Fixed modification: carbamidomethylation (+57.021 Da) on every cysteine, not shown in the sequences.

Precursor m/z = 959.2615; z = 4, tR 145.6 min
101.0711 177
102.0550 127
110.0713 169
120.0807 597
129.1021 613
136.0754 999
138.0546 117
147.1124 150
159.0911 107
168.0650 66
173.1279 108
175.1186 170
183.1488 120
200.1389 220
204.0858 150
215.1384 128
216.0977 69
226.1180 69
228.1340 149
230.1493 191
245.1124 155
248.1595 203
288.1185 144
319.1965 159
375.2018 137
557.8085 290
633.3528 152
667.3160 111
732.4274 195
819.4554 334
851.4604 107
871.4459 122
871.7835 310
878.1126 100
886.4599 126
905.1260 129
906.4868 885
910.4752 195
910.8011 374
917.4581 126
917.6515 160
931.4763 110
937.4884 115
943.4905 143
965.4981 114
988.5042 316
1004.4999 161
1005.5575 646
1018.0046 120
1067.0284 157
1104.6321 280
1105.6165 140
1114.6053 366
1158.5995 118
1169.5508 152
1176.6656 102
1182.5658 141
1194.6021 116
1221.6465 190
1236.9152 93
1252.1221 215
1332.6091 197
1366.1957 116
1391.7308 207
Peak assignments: y1 +K = 147.1124; y2 +T = 248.1595; y3 +A = 319.1965; y6 +NTV = 633.3528; y7 +V = 732.4274; y8 +S = 819.4554; y9 +S = 906.4868; y10 +V = 1005.5575; y11 +V = 1104.6321; y14 +SEA = 1391.7308; b2 +TK = 230.1493; b8 = 886.4599; b16^2 = 851.4604; b23^2 = 1221.6465; b26^3 +SEA = 910.4752; b27^3 +V = 943.4905; y1-H2O = 129.1021; internal SEA = 288.1185; immonium Q = 101.0711; immonium E = 102.0550
What it could be:
1) TKENVVQSVTSVAEKTKEQANAVSEAVVSSVNTVATK via the M+1 peak (fairly confident, 90%)
Formula: C161H278N46O61
Theoretical neutral mass: 3832.0066 Da
Taxon: Homo sapiens

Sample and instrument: The sample material stems from Homo sapiens. Protein cleavage by trypsin. Fragmentation mode: HCD.